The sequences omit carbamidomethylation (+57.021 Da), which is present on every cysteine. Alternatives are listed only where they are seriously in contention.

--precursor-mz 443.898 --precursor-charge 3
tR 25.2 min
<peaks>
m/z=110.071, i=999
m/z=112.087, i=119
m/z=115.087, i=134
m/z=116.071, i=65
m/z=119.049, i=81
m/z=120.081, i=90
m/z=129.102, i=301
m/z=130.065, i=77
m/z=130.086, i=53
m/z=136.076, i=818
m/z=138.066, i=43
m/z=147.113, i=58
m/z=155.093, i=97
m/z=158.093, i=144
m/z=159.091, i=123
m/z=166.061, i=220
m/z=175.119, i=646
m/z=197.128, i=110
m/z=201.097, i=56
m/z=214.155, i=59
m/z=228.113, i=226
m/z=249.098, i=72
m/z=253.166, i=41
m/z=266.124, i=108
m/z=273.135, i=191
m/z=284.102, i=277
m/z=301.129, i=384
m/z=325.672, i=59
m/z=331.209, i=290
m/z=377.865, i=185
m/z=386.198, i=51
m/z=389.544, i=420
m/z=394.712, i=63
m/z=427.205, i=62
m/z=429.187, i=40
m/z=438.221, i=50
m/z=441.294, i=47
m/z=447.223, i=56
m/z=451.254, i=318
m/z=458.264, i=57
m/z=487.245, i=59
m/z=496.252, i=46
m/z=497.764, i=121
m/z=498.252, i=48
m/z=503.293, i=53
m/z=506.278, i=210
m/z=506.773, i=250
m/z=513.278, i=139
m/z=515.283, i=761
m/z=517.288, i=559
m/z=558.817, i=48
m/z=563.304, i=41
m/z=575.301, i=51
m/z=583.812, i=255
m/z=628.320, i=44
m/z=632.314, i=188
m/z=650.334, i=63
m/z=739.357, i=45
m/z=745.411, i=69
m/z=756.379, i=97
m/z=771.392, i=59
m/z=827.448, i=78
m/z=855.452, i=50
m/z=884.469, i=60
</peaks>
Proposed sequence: YHQLRDWGVR
ID confidence: near certain, 99%
Chemical formula: C60H88N20O15
Calculated mass: 1328.6738 Da
Bonds covered: 8 of 9
Observed mass: 1328.672 Da
Explained peaks: 110.071: immonium H, 112.087: immonium R-NH3, 136.076: immonium Y, 158.093: y1-NH3+, 159.091: immonium W, 175.119: y1+, 266.124: internal HQ, 273.135: a2+, 301.129: b2+, 331.209: y3+, 386.198: y6-NH3++, 389.544: y9+++, 394.712: y6++, 429.187: b3+, 438.221: p-NH3+++, 451.254: y7++, 506.278: y8-H2O++, 506.773: y8-NH3++, 513.278: internal QLRD, 515.283: y8++, 517.288: y4+, 575.301: y9-NH3++, 583.812: y9++, 632.314: y5+, 771.392: y6-NH3+, 884.469: y7-NH3+

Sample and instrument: Experimental condition: run type: standard. Method used for fragmentation: HCD. Origin: chemical peptide synthesis.